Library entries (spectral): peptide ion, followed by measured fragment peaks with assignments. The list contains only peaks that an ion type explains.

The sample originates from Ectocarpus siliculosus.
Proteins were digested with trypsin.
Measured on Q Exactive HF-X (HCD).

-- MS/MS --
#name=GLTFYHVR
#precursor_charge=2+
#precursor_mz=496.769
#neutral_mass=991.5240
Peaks
72.0814 | 14 = immonium V;
74.0608 | 7 = immonium T;
86.0971 | 100 = immonium L/I;
110.0718 | 14 = immonium H;
120.0811 | 18 = immonium F;
136.0758 | 17 = immonium Y;
143.1180 | 34 = a2;
171.1130 | 14 = b2;
175.1192 | 26 = y1;
254.1503 | 6 = b3-H2O;
411.2462 | 9 = y3;
574.3105 | 18 = y4;
721.3735 | 10 = y5;
822.4259 | 12 = y6
Estimated confidence: very strong

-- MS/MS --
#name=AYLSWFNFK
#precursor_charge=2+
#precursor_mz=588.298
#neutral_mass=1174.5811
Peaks
84.0813 | 13 = immonium K-NH3;
86.0970 | 47 = immonium L/I;
120.0810 | 57 = immonium F;
129.1023 | 17 = y1-H2O;
136.0757 | 41 = immonium Y;
147.1129 | 8 = y1;
159.0916 | 8 = immonium W;
207.1128 | 100 = a2;
235.1078 | 50 = b2;
408.2238 | 10 = y3;
555.2895 | 9 = y4;
741.3699 | 8 = y5;
828.4024 | 19 = y6
Estimated confidence: very strong

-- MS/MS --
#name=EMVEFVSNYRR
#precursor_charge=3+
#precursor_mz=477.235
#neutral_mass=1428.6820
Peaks
102.0554 | 9 = a1;
112.0874 | 5 = immonium R-NH3;
120.0810 | 21 = immonium F;
136.0758 | 16 = immonium Y;
175.1190 | 20 = y1;
201.1234 | 16 = internal-VE-CO;
229.1185 | 18 = internal-VE;
233.0955 | 25 = a2;
243.0798 | 8 = b2-H2O;
249.1239 | 8 = internal-EF-CO;
261.0902 | 8 = b2;
277.1192 | 7 = internal-EF;
342.1476 | 7 = b3-H2O;
348.1828 | 17 = y5(2+);
397.7168 | 27 = y6(2+);
471.2517 | 76 = y7(2+);
526.7670 | 28 = y8-H2O(2+);
535.7728 | 100 = y8(2+);
585.3060 | 66 = y9(2+);
650.8268 | 6 = y10(2+);
678.3299 | 15 = y5-NH3;
695.3560 | 7 = y5;
777.3966 | 7 = y6-NH3
Estimated confidence: very strong